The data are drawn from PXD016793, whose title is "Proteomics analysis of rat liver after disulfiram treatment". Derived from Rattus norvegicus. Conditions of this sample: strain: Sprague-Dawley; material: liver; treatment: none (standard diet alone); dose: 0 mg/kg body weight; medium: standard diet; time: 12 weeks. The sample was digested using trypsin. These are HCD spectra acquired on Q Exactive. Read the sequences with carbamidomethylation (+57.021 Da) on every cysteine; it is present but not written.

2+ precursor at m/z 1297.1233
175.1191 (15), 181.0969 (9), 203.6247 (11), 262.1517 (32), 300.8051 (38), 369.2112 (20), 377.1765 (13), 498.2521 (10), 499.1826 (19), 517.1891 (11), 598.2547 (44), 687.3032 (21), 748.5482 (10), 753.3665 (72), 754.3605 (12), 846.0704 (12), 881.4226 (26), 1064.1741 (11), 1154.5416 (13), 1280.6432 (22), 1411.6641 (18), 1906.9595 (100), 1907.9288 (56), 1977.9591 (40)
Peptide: [+42.0106]-M[+15.9949]EPTVAPGEVLMSQAIQPAHADSR
Confidence: 90%
PTMs: acetylation on the N-terminus and oxidation on M1; Chemical formula: C109H177N31O38S2; Theoretical neutral mass: 2592.2312 Da; Precursor error: +0.3 ppm; Intensity explained: 73%; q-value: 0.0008; Measured neutral mass: 2592.232 Da; Stretches of unproven order: M1-T4, P7-L11, S13-I16, P18-A21
Matched peaks:
* 1906.96 = y18
* 753.37 = y7
* 598.25 = b5-H2O
* 1977.96 = y19
* 262.15 = y2
* 881.42 = y8
* 1280.64 = y12
* 687.30 = b6
* 369.21 = internal PTVA
* 499.18 = b4-H2O
* 1411.66 = y13
* 175.12 = y1
* 377.18 = y3
* 754.36 = y14-NH3 2+
* 517.19 = b4